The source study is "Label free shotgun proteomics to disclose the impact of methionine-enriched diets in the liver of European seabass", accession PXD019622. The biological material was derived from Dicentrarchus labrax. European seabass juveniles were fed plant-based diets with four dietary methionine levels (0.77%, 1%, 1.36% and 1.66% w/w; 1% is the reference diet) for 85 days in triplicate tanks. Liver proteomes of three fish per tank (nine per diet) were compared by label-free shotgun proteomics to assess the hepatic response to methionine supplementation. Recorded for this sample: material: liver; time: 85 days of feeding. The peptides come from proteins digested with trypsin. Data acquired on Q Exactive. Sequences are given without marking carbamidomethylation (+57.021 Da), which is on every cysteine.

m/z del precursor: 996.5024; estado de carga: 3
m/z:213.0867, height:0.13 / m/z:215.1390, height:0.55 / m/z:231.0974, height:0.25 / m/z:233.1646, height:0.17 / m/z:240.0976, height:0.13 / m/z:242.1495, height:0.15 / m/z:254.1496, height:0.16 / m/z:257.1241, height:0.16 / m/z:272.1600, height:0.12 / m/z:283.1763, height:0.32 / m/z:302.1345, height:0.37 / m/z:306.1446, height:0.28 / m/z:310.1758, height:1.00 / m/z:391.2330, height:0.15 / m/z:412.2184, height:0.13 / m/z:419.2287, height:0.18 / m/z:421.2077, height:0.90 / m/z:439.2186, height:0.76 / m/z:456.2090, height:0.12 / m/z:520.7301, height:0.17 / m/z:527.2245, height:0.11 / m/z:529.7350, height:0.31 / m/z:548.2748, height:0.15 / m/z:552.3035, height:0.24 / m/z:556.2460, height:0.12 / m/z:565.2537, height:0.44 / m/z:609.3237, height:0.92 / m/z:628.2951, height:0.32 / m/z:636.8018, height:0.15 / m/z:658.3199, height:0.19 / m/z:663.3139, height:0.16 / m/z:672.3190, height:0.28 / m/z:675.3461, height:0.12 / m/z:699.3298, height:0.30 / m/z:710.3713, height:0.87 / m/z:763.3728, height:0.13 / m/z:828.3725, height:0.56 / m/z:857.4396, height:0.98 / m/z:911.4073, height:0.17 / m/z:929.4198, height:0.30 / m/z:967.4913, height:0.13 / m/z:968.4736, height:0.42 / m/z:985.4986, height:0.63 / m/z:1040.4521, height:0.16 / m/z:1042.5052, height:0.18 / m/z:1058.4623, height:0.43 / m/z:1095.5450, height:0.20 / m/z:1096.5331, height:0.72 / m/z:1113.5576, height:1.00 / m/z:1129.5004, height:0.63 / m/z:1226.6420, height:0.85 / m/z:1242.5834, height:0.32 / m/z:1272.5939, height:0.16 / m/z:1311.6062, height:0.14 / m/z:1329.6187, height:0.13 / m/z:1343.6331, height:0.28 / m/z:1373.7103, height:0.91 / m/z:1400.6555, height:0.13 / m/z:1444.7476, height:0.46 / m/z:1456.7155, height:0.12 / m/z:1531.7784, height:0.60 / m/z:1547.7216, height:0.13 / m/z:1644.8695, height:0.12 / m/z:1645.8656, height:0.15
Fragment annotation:
310.18 y2
439.22 y3
552.30 y4
609.32 y5
710.37 y6
857.44 y7
985.50 y8
1113.56 y9
1226.64 y10
1373.71 y11
1444.75 y12
1531.78 y13
1644.87 y14
215.14 b2
1042.51 b10
1272.59 b12
636.80 b12 2+
1343.63 b13
672.32 b13 2+
1456.72 b14
421.21 y3-H2O
967.49 y8-H2O
968.47 y8-NH3
1095.55 y9-H2O
1096.53 y9-NH3
548.27 y9-H2O 2+
663.31 b13-H2O 2+
763.37 b15-H2O 2+
213.09 int ET-H2O
231.10 int ET
242.15 int IQ
254.15 int ALS-H2O
257.12 int QQ
272.16 int ALS
283.18 int PGK
302.13 int AET
306.14 int SAF
412.22 int PGKE
419.23 int LSAF
628.30 int PGKESE
1645.87 y14 iso1
Proposed sequence: LTPGKESEAETEALSAFIQQFTGIEYK [0.99]
Calculated mass: 2986.4811 Da | Backbone bonds with an ion: 16 of 26 | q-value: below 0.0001 | Order not shown by the fragments: L1-T2, P3-E10, T11-E12, Y26-K27